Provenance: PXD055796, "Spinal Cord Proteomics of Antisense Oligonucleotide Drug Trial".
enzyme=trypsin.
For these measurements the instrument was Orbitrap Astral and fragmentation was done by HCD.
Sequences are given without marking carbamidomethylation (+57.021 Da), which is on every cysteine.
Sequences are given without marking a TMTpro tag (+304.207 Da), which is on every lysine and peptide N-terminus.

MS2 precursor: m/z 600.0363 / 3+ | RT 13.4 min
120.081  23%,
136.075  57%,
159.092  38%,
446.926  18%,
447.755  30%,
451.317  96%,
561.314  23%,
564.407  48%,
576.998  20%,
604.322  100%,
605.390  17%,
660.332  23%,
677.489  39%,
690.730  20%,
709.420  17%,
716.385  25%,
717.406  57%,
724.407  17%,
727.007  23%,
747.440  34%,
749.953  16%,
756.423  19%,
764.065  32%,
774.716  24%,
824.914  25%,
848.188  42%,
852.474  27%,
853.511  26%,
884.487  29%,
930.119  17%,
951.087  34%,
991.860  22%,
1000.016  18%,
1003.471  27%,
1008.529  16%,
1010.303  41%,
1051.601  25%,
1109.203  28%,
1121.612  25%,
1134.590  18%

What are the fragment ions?
y1 +K at 451.32, y2 +L at 564.41, y3 +I at 677.49, b3 +PSD at 604.32, b4 +L at 717.41, b6 +YQ at 1008.53, b7 +I at 1121.61, Y immonium at 136.08

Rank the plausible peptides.
PSDLYQIILK
Match confidence: 0.99
Runners-up: none

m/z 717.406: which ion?
Ion b4 is the peak at m/z 717.406: the first 4 residues (PSDL), charge 1+.